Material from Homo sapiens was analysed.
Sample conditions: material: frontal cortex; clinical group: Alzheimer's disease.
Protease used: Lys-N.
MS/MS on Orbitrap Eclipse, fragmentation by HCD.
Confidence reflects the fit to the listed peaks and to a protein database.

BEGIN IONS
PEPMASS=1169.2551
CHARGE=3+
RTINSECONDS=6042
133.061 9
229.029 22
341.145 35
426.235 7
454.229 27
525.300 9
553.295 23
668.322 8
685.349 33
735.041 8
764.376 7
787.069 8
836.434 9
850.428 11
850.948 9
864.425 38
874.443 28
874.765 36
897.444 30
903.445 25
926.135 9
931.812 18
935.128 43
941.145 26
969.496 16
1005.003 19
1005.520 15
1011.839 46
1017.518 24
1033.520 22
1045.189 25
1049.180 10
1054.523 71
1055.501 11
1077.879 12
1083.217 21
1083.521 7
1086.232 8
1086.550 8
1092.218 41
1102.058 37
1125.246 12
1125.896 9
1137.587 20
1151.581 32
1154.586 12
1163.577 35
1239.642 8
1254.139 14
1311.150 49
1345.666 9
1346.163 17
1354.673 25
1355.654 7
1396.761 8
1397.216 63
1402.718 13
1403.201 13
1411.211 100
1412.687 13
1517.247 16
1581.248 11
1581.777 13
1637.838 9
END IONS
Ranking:
  [Acetyl]-AATDIARQVGEGC[Carbamidomethyl]RTVPLAGHVGFDSLPDQLVN - 90%
Modifications: acetylation on the N-terminus and carbamidomethylation on C13; Elemental formula: C150H241N45O50S; Calculated monoisotopic mass: 3504.7420 Da; Mass error: +0.4 ppm; Matched intensity: 44%; Protein match: Septin-6 (SEPTIN6, Q14141); Order not shown by the fragments: A1-E11, G12-R14, T15-V16, P17-L18, G23-D25, P28-D29
Fragment assignments: 133.061 [y1]; 341.145 [int PDQ]; 454.229 [int LPDQ]; 553.295 [int PDQLV]; 668.322 [y6-NH3]; 685.349 [y6]; 764.376 [b14++]; 864.425 [b16++]; 969.496 [b18++]; 1005.003 [b19++]; 1033.520 [b20++]; 1102.058 [b21++]; 1151.581 [b22++]; 1154.586 [b11]; 1163.577 [parent-NH3+++]; 1311.150 [b25++]; 1345.666 [b26-H2O++]; 1346.163 [b26-NH3++]; 1354.673 [b26++]; 1402.718 [b27-NH3++]; 1411.211 [b27++]; 1517.247 [b29++]; 1581.248 [b30++]; 1637.838 [b31++]